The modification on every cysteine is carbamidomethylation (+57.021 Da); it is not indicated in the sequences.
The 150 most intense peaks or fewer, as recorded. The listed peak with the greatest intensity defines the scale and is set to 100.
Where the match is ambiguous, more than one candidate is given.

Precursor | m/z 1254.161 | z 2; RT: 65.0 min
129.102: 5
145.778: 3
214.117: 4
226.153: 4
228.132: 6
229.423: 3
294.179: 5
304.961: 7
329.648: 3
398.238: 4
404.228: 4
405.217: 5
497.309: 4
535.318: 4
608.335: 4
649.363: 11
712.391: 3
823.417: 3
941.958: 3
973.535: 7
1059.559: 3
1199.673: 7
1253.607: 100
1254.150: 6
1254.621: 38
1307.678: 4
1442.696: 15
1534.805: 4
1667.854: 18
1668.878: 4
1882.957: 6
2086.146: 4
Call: GLVNLQSGAPKPEENPNLNIQFK (prob. 0.90)
Formula: C111H179N31O35; Theoretical neutral mass: 2506.3180 Da; Share of listed intensity explained: 37%; Bond coverage: 9 of 22; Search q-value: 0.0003; Protein's organism: Mus musculus; Residues whose order the peaks leave open: G1-L5, G8-A9, P10-K11, P12-N15, P16-L18, I20-Q21, F22-K23
Ions assigned: y(2) (294.179); y(4) (535.318); y(5) (649.363); y(8) (973.535); y(12) (1442.696); y(14) (1667.854); y(17) (1882.957); b(5) (497.309); b(7) (712.391); b(15) (1534.805); y(1)-H2O (129.102); y(3)-H2O (404.228); y(3)-NH3 (405.217); b(6)-NH3 (608.335); b(9)-NH3 (823.417); internal VN (214.117); internal PK (226.153); internal NL (228.132)

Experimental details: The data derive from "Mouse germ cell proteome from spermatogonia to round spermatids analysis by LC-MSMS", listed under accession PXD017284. The specimen is from Mus musculus. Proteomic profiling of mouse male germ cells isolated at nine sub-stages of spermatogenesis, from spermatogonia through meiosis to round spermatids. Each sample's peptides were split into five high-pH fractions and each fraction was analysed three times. Sample conditions: material: male germ cells; fraction: fraction 4. Protease: trypsin. Which instrument and fragmentation? Q Exactive HF and HCD.